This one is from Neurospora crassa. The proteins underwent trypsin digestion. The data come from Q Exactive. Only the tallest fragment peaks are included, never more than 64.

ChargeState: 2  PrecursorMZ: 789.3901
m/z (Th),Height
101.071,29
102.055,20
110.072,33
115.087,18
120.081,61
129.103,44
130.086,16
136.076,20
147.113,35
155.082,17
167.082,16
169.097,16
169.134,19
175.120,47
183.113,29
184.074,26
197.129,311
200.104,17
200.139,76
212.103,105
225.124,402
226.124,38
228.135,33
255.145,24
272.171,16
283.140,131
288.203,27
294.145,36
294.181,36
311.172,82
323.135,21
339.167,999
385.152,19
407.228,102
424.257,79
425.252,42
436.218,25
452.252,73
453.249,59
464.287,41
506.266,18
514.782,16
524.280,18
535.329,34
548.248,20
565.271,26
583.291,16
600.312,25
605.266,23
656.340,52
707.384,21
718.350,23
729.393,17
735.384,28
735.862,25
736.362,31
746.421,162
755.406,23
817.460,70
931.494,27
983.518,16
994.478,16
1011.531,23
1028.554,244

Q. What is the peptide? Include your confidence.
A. (ac)-S(ph)LNIPNAPNAGLFK
Chance of being right: 0.99

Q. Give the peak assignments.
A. {"immonium F": 120.081, "y1-H2O": 129.103, "y1-NH3": 130.086, "y1": 147.113, "internal AP": 169.097, "internal LN-CO": 200.139, "internal PN": 212.103, "b2-H3PO4": 225.124, "internal LN": 228.135, "internal PNA": 283.140, "y2": 294.181, "b3-H3PO4": 339.167, "b4-H3PO4": 452.252, "internal PNAGL": 453.249, "y4": 464.287, "y10-NH3++": 506.266, "y10++": 514.782, "y5": 535.329, "internal PNAPNA": 565.271, "internal PNAGLF": 600.312, "y7-NH3": 729.393, "y7": 746.421, "y8": 817.460, "y9": 931.494, "y10-NH3": 1011.531, "y10": 1028.554}